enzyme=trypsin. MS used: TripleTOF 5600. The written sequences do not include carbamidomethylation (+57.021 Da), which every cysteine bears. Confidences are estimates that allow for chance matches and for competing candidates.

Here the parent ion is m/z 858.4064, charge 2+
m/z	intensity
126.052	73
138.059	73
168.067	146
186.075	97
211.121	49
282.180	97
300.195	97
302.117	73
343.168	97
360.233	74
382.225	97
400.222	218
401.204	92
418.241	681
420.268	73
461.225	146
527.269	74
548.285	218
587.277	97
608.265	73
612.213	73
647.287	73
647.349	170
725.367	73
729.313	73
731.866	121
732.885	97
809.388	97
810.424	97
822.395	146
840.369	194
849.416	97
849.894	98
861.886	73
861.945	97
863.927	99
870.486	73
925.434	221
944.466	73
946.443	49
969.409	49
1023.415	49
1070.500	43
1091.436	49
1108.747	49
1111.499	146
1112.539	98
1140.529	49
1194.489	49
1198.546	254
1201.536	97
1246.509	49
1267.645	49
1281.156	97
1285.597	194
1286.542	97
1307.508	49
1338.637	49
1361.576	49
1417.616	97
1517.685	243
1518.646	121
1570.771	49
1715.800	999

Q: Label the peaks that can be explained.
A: y5 at 548.285; y6 +V at 647.349; y7 +Y at 810.424; y8 +D at 925.434; y9 +W at 1111.499; y10 +S at 1198.546; y11 +S at 1285.597; y13 +TM at 1517.685; b3 +VVT at 300.195; y3-NH3 at 343.168; b3-H2O at 282.180; b6-H2O at 587.277; b12-H2O at 1338.637; prec-H2O^2+ at 849.416; prec-NH3^2+ at 849.894

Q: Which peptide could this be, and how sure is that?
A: VVTMSSWDYVSTGQR (0.99)

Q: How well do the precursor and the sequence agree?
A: Referenced to the computed m/z of 858.4065, the error is -0.1 ppm.